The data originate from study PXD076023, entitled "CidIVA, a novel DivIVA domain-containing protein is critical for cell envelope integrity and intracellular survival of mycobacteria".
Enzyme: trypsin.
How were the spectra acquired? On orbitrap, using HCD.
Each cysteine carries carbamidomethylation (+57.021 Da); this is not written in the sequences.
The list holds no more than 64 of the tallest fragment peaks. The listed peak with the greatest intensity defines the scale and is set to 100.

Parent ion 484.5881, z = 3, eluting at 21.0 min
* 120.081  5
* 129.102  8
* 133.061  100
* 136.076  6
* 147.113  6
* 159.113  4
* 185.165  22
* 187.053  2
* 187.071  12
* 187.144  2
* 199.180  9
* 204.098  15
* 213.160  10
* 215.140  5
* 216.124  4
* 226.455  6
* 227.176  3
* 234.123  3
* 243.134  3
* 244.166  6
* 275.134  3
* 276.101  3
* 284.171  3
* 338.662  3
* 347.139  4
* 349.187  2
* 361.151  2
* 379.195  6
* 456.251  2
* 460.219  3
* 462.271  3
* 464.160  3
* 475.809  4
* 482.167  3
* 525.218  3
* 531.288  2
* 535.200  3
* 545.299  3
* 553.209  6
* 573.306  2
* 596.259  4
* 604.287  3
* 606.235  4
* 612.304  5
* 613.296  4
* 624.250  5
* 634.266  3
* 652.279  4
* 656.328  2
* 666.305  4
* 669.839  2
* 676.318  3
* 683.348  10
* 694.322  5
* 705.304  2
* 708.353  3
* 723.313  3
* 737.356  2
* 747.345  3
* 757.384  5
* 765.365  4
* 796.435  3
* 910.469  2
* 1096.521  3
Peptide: ILEGENLAEQAHK (prob. 90%)
Chemical formula: C62H102N18O22 | Calculated monoisotopic mass: 1450.7416 Da | Precursor mass error: +0.6 ppm | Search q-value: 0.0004 | Order not shown by the fragments: G4-E5, E9-A11
Fragment ions:
  683.35 y6
  199.18 a2
  129.10 y1-H2O
  147.11 y1
  612.30 y5
  613.30 y11++
  604.29 y11-H2O++
  284.17 y2
  796.44 y7
  1096.52 y10
  227.18 b2
  656.33 b6
  910.47 y8
  669.84 y12++